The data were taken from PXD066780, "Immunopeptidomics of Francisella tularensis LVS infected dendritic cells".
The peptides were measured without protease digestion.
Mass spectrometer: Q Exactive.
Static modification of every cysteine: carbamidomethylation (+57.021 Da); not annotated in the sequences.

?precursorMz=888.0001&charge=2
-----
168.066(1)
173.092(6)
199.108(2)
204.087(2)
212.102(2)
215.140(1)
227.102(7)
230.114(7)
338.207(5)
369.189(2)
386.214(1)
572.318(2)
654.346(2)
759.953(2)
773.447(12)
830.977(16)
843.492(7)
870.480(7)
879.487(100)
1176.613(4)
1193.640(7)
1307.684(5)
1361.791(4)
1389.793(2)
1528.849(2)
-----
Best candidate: (pyro)-QLLLNPSRANLSVRPN, 90%
Mods: cyclisation to pyroglutamate on the N-terminus | Molecular formula: C77H131N25O23 | Calculated monoisotopic mass: 1773.9850 Da | Precursor mass error: +0.4 ppm | Intensity explained: 77% | Cleavages seen: 5 of 15 | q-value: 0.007 | Protein: V-set and immunoglobulin domain-containing protein 10 (Vsig10, D3YX43) | Residues: 23-38 | Organism: Mus musculus
Peak identities:
mz,ion
212.102,y2-H2O
230.114,y2
338.207,b3
369.189,y3-NH3
386.214,y3
572.318,y5
654.346,y12-NH3++
773.447,b14++
870.480,y8
879.487,prec-NH3++
1193.640,y11-NH3
1307.684,y12-NH3
1361.791,a13
1389.793,b13
1528.849,b14-NH3